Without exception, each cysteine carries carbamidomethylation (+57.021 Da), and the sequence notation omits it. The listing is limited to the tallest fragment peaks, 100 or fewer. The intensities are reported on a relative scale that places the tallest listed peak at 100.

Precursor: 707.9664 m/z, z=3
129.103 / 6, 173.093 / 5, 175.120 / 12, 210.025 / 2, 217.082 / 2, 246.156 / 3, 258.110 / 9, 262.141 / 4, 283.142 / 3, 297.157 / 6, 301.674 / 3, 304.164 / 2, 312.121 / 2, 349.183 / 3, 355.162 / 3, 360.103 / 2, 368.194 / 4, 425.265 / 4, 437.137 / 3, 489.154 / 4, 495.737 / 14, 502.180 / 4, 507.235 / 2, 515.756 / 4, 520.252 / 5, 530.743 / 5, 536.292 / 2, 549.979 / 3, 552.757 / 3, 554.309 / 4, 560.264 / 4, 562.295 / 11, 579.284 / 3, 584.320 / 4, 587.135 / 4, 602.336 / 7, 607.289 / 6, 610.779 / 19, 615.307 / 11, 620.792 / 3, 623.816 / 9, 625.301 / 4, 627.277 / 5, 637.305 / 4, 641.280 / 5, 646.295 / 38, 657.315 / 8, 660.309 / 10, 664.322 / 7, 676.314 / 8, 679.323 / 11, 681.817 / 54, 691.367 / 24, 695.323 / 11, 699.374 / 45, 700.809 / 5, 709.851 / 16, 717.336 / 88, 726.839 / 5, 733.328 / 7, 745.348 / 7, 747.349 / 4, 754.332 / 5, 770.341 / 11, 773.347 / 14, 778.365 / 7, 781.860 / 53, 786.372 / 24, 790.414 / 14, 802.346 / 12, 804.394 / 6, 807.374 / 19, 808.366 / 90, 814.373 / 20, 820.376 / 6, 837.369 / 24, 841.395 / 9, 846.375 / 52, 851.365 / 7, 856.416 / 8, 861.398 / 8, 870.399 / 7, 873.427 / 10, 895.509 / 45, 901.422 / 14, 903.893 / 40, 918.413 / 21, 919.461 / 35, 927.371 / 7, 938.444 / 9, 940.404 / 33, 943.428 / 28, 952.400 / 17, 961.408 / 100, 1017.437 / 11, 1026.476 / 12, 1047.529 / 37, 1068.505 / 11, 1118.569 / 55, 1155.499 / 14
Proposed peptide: AEDDEEAAATEGESDVRGDR [0.99]
Chemical formula: C81H128N26O41 | Precursor mass error: +2.0 ppm | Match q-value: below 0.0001 | Species: Toxoplasma gondii | Residues the ladder does not order: A1-E2, G12-E13, S14-D15, V16-D19
Labelled peaks:
ion	m/z
y1	175.120
y5	602.336
y5 2+	301.674
y7	804.394
y9 2+	495.737
y10 2+	560.264
y11 2+	610.779
y12 2+	646.295
y13 2+	681.817
y14 2+	717.336
y15 2+	781.860
y16 2+	846.375
y17 2+	903.893
y18 2+	961.408
y5-H2O	584.320
y15-NH3 2+	773.347
y16-H2O 2+	837.369
y18-H2O 2+	952.400
a2	173.093
EDD internal	360.103

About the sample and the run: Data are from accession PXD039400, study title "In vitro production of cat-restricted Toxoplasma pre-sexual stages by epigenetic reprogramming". Organisms in this study: Homo sapiens and Toxoplasma gondii RH. The sample: strain: RH AP2XII-1 mAID / AP2XI-2 mAID; material: infected human foreskin fibroblast cells; genotype: AP2XII-1 and AP2XI-2 conditional double knockdown (auxin-inducible degron); treatment: indole-3-acetic acid (AP2 depletion); time: 48 h; medium: DMEM with 10% fetal bovine serum. The protease used was trypsin. Spectra from Q Exactive HF.